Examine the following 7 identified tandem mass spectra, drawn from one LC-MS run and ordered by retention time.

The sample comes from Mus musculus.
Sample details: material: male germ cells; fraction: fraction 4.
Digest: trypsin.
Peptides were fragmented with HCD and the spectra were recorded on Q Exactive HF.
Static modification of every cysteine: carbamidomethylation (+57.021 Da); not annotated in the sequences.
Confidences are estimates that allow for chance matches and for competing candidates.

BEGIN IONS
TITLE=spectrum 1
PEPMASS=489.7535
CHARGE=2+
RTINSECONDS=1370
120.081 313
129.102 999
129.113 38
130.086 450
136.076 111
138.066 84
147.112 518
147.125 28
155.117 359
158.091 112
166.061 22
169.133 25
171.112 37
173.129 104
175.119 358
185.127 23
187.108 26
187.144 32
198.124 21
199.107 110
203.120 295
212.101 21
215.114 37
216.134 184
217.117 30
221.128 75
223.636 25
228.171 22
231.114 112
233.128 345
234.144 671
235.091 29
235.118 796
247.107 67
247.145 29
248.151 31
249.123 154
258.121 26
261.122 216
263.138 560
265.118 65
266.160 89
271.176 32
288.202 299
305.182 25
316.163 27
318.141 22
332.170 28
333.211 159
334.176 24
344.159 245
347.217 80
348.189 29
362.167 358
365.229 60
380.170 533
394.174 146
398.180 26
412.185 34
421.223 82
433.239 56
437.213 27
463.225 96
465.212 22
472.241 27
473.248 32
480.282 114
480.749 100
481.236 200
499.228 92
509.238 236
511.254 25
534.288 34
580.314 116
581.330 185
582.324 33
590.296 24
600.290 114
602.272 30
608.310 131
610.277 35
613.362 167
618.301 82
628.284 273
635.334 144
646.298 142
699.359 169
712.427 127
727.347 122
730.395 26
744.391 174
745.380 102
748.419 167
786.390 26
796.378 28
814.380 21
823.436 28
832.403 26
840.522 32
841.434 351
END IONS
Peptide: HPYTFVSK (99%)
Formula: C47H67N11O12
Calculated mass: 977.4971 Da
Precursor mass error: -4.7 ppm
Share of listed intensity explained: 62%
Residues whose order the peaks leave open: none
Assigned peaks:
y1+: 147.112
y2+: 234.144
y3+: 333.211
y4+: 480.282
y5+: 581.330
y6+: 744.391
y7+: 841.434
y7++: 421.223
b2+: 235.118
b3+: 398.180
b4+: 499.228
b5+: 646.298
b6+: 745.380
b7+: 832.403
y1-H2O+: 129.102
y1-NH3+: 130.086
y2-H2O+: 216.134
y2-NH3+: 217.117
y7-H2O+: 823.436
b3-H2O+: 380.170
b5-H2O+: 628.284
b6-H2O+: 727.347
b7-H2O+: 814.380
a5+: 618.301
precursor-H2O++: 480.749
precursor-NH3++: 481.236
internal VS: 187.108
internal TF-CO: 221.128
internal PY-CO: 233.128
internal YT-H2O: 247.107
internal FV: 247.145
internal TF: 249.123
internal PY: 261.122
internal YT: 265.118
internal FVS-H2O: 316.163
internal FVS: 334.176
internal TFV: 348.189
internal YTF-H2O: 394.174
internal YTF: 412.185
internal PYTF: 509.238
internal YTFV: 511.254
internal PYTFV: 608.310
imm. F: 120.081
imm. Y: 136.076
Probable second peptide in the scan: VMLTTAGGTK (2+), giving b2+ 231.114, y3+ 305.182, y5+ 433.239, y6+ 534.288, y7+ 635.334, y8+ 748.419

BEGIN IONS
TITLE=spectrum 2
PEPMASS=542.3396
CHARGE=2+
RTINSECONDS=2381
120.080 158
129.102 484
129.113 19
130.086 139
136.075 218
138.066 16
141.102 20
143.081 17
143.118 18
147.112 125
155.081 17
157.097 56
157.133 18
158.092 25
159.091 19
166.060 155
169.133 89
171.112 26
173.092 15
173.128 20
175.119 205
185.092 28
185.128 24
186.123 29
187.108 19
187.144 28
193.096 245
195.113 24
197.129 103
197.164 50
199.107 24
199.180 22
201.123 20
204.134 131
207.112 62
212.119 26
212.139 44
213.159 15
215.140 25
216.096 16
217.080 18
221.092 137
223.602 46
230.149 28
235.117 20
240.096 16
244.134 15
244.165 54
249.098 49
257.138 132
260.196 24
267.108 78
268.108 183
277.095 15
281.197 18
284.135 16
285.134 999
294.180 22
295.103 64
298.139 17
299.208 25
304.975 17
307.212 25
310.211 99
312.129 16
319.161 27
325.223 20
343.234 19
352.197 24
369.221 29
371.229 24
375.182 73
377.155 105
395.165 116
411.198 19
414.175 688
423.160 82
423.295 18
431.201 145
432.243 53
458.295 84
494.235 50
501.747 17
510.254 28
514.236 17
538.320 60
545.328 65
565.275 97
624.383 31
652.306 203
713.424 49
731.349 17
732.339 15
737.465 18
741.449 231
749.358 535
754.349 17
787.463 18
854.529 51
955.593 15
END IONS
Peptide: KTIPVILDGK (90%)
Formula: C50H90N12O14
Calculated mass: 1082.6699 Da
Precursor mass error: -4.9 ppm
Share of listed intensity explained: 19%
Residues whose order the peaks leave open: P4-V5
Assigned peaks:
y1+: 147.112
y2+: 204.134
y3+: 319.161
y4+: 432.243
y5+: 545.328
y7+: 741.449
y7++: 371.229
y8+: 854.529
y9+: 955.593
b2+: 230.149
b3+: 343.234
y1-H2O+: 129.102
y1-NH3+: 130.086
y2-H2O+: 186.123
y2-NH3+: 187.108
b2-H2O+: 212.139
b3-H2O+: 325.223

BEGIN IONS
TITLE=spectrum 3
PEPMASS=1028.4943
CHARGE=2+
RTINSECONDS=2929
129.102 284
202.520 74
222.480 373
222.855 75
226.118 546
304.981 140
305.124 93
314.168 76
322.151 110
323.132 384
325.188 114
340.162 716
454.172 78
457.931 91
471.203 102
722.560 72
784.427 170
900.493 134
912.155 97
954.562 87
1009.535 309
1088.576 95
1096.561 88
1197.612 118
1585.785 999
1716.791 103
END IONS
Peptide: NPQMPQYTSPQPGSALSPR (90%)
Formula: C88H138N26O29S
Calculated mass: 2054.9844 Da
Precursor mass error: -5.0 ppm
Share of listed intensity explained: 65%
Residues whose order the peaks leave open: N1-Q3, P5-Y7, P10-Q11, P12-R19
Assigned peaks:
y8+: 784.427
y10+: 1009.535
y11+: 1096.561
y12+: 1197.612
y15+: 1585.785
b3+: 340.162
b4+: 471.203
b3-H2O+: 322.151
b3-NH3+: 323.132
b4-NH3+: 454.172
internal PQ: 226.118

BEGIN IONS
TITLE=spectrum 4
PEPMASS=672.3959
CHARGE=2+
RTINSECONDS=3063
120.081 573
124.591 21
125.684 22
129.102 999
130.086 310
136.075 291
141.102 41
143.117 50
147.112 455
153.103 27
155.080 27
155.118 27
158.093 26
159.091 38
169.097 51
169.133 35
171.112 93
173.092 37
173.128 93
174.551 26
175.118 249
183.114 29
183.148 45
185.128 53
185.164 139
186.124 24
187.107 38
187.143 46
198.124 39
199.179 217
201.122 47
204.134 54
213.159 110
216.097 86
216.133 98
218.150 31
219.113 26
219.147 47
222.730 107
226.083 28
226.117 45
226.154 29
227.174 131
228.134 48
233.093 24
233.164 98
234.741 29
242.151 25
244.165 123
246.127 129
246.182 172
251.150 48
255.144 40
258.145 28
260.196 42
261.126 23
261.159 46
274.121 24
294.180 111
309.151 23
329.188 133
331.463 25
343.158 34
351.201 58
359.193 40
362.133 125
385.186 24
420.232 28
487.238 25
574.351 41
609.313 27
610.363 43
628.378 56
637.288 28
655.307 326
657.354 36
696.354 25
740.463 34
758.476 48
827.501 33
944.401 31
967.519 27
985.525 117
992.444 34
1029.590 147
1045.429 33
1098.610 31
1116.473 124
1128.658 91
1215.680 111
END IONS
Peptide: KSVGDVALSQIVK (99%)
Formula: C59H106N16O19
Calculated mass: 1342.7820 Da
Precursor mass error: -3.5 ppm
Share of listed intensity explained: 36%
Residues whose order the peaks leave open: G4-V6, S9-Q10
Assigned peaks:
y1+: 147.112
y2+: 246.182
y5+: 574.351
y7+: 758.476
y10+: 1029.590
y11+: 1128.658
y12+: 1215.680
b2+: 216.133
b7+: 657.354
b10+: 985.525
b11+: 1098.610
y1-H2O+: 129.102
y1-NH3+: 130.086
y7-H2O+: 740.463
b2-H2O+: 198.124
b9-H2O++: 420.232
b10-H2O+: 967.519
internal GDVA: 343.158

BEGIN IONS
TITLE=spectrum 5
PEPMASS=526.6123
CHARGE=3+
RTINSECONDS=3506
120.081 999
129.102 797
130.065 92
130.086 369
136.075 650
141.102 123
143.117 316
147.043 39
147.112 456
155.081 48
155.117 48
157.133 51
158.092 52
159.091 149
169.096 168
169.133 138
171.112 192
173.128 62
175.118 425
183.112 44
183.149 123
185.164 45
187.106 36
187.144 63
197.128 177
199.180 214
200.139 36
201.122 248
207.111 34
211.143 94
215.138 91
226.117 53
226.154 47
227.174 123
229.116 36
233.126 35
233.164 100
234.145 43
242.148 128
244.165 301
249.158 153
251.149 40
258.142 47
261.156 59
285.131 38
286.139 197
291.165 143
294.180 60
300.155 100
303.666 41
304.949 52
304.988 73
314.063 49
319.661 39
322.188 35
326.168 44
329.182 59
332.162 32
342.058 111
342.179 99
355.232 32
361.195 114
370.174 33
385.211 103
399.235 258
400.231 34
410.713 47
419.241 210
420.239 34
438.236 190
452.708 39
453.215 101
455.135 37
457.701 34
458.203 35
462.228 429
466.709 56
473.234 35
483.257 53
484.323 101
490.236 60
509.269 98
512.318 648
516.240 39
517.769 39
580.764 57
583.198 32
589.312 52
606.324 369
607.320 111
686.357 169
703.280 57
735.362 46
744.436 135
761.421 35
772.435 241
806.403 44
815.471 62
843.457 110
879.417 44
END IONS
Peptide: RIELPYAEPAFGSK (99%)
Formula: C73H112N18O21
Calculated mass: 1576.8249 Da
Precursor mass error: -6.2 ppm
Share of listed intensity explained: 44%
Residues whose order the peaks leave open: R1-E3, P5-Y6
Assigned peaks:
y1+: 147.112
y2+: 234.145
y3+: 291.165
y4+: 438.236
y5+: 509.269
y6+: 606.324
y6++: 303.666
y7+: 735.362
y8+: 806.403
b3+: 399.235
b4+: 512.318
b6+: 772.435
b7+: 843.457
y1-H2O+: 129.102
y1-NH3+: 130.086
a4+: 484.323
a6+: 744.436
a7+: 815.471
internal PYA: 332.162
imm. F: 120.081
imm. Y: 136.075

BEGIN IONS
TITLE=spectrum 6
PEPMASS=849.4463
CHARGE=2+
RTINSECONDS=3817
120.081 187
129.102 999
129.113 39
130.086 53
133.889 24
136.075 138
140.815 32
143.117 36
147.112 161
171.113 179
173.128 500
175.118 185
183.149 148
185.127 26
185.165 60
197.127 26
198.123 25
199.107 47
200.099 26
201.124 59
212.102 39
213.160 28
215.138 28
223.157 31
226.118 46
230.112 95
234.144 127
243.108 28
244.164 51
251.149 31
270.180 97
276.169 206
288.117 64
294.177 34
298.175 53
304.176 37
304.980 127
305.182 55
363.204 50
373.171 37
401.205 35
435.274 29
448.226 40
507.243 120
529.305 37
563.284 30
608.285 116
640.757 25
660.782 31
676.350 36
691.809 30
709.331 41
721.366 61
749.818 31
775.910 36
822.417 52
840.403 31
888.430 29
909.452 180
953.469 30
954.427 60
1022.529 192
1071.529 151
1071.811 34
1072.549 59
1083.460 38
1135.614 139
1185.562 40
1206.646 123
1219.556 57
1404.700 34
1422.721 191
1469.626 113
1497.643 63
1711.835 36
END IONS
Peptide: FKSEALLSTLTSDASK (99%)
Formula: C74H124N18O27
Calculated mass: 1696.8883 Da
Precursor mass error: -6.1 ppm
Share of listed intensity explained: 49%
Residues whose order the peaks leave open: S12-D13
Assigned peaks:
y1+: 147.112
y2+: 234.144
y3+: 305.182
y5+: 507.243
y6+: 608.285
y7+: 721.366
y8+: 822.417
y9+: 909.452
y10+: 1022.529
y11+: 1135.614
y12+: 1206.646
y14+: 1422.721
y15++: 775.910
b2+: 276.169
b3+: 363.204
b5+: 563.284
b6+: 676.350
y1-H2O+: 129.102
y1-NH3+: 130.086
y14-H2O+: 1404.700
internal SEA: 288.117
imm. F: 120.081

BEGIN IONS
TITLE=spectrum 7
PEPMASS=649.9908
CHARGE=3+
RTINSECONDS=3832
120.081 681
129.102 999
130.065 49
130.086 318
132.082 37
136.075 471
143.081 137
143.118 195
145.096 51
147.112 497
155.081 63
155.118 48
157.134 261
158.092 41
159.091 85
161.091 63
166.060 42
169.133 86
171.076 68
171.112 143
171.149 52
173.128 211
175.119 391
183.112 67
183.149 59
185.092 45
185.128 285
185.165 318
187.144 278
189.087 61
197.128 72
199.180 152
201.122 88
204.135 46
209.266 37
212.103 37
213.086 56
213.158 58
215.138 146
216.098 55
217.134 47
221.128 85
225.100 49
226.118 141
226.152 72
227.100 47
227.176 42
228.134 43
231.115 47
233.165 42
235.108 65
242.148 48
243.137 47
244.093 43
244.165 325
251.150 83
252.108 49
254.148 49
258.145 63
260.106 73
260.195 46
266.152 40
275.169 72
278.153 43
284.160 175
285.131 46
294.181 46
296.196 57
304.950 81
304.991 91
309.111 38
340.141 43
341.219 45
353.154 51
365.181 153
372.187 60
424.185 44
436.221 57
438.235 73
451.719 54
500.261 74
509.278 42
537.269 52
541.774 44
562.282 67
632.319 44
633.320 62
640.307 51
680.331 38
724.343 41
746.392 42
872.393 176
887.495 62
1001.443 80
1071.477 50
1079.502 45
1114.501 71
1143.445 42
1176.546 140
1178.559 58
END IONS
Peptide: STLVNKEPDSMLAHMFK (99%)
Formula: C85H138N22O26S2
Calculated mass: 1946.9594 Da
Precursor mass error: -4.5 ppm
Share of listed intensity explained: 31%
Residues whose order the peaks leave open: S1-T2, L3-E7, D9-M11, H14-M15
Assigned peaks:
y1+: 147.112
y2+: 294.181
y4+: 562.282
y5+: 633.320
y6+: 746.392
y9+: 1079.502
y10+: 1176.546
b2+: 189.087
y1-H2O+: 129.102
y1-NH3+: 130.086
b2-H2O+: 171.076
b3-H2O+: 284.160
a2+: 161.091
internal AHM: 340.141
internal NKE: 372.187
imm. F: 120.081